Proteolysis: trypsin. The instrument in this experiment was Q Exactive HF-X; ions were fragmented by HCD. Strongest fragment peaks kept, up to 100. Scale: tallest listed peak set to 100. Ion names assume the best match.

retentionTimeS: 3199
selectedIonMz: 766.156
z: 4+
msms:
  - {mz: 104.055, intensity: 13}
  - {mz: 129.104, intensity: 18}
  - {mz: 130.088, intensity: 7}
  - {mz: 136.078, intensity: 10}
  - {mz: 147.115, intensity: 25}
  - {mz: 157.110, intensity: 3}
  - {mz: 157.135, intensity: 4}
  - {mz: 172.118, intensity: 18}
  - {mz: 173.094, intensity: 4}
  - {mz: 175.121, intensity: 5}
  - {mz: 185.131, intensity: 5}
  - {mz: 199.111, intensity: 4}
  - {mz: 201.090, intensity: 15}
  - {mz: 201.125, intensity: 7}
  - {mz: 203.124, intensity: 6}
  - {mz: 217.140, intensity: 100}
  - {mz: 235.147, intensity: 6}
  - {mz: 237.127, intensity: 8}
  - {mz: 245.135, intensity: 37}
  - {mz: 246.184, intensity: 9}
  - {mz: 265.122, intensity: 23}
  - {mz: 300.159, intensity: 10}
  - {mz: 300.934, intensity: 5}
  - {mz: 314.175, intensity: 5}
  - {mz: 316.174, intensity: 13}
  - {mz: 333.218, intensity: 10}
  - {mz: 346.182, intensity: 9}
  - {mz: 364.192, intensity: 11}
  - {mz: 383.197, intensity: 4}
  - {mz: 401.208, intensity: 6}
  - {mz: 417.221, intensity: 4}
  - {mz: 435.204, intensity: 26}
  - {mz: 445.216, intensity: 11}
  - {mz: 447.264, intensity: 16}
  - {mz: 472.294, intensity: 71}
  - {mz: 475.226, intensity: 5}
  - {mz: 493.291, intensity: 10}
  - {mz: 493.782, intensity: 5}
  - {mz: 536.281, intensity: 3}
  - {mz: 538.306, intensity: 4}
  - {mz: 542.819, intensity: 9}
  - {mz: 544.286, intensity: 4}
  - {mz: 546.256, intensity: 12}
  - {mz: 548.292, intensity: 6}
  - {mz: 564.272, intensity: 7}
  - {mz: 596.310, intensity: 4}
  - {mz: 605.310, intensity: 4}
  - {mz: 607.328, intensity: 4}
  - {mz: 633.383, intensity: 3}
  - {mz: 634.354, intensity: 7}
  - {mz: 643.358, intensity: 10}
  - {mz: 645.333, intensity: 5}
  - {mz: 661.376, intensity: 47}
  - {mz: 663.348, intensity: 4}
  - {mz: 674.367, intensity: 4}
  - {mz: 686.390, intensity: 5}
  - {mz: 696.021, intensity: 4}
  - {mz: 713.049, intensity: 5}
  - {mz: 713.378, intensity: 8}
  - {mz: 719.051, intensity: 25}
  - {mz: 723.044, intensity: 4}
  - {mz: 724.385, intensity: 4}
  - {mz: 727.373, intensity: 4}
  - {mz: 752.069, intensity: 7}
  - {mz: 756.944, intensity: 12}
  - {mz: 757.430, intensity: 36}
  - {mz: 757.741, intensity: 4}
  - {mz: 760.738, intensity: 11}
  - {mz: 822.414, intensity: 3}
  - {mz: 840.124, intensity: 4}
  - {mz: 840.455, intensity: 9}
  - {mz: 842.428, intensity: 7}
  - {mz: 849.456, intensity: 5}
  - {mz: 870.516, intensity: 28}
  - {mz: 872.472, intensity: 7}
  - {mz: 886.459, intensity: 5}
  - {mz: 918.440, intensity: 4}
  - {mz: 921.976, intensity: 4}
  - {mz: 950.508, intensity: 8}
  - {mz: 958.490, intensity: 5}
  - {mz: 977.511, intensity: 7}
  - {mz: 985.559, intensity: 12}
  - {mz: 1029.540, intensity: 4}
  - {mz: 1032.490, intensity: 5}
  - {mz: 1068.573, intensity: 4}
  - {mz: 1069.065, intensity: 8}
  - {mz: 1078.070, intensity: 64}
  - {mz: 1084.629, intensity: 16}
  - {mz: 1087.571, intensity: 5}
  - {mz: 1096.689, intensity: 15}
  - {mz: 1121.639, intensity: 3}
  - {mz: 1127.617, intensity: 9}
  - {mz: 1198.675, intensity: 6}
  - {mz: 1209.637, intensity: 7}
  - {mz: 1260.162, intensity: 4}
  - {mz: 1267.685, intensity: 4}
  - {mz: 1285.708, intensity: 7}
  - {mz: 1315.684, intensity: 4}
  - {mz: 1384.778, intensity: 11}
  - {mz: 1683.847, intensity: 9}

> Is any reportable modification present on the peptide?
No, none to report.

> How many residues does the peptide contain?
A total of 27 residues.

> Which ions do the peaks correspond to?
y1 175.121
y4 472.294
y6 686.390
y7 849.456
y8 950.508
y9 1087.571
y11 1315.684
y18^2+ 1029.540
y19^2+ 1078.070
y19^3+ 719.051
y20^2+ 1127.617
y20^3+ 752.069
y26^3+ 977.511
b2 245.135
b3 316.174
b4 445.216
b5 544.286
b6 645.333
y1-H2O 157.110
y19-H2O^2+ 1069.065
a2 217.140
a4 417.221
int. AEV 300.159
int. IAE 314.175
int. VTY-H2O 346.182
int. VTY 364.192
int. AEVT 401.208
int. YVDP 475.226
immonium M 104.055
immonium Y 136.078

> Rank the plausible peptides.
MIAEVTYVPTGEDKVILDHTYVDPSLR
Conf.: 99%
Probably co-isolated: RYDLIPNLVNSVK, charge 2, m/z 765.95; its peaks: y1 147.115, y2 246.184, y3 333.218, b3 435.204, y4 447.264, b4 548.292, b5 661.376, y8 870.516, b7 872.472, b8 985.559, b9 1084.629, y10 1096.689, b10 1198.675, b11 1285.708, b12 1384.778